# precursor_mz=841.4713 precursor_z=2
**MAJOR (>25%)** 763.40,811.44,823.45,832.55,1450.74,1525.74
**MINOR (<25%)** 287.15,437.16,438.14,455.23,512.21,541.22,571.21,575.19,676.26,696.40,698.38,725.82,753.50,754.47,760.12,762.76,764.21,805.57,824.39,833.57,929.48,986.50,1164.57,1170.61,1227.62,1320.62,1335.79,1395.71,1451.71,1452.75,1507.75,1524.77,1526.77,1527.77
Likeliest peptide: (tmt)-GPAGPSGPAGK(tmt)DGR - high
Modified residues: a TMT 6/10/11-plex tag on the N-terminus and a TMT 6/10/11-plex tag on K11
Formula: C66[13C]8H122N20[15N]2O22
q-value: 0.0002
Species: Homo sapiens
Precursor neutral mass: 1680.928 Da
Order not shown by the fragments: P2-A3, P5-S6, P8-K11
Fragment matches: {"287.15": "b1", "437.16": "b3-H2O", "438.14": "b3-NH3", "455.23": "b3", "512.21": "b4", "696.40": "b6", "698.38": "y13++", "725.82": "b12++", "753.50": "b7", "754.47": "b13++", "832.55": "precursor-H2O++", "929.48": "y7", "986.50": "y8", "1170.61": "y10", "1227.62": "y11", "1335.79": "b11", "1395.71": "y13", "1450.74": "b12", "1451.71": "b12 isotope", "1507.75": "b13"}

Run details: Organism of origin: Homo sapiens. Protease for the digest: trypsin. MS/MS on Orbitrap Fusion, fragmentation by CID. Fragment m/z values are accurate only to about 0.5.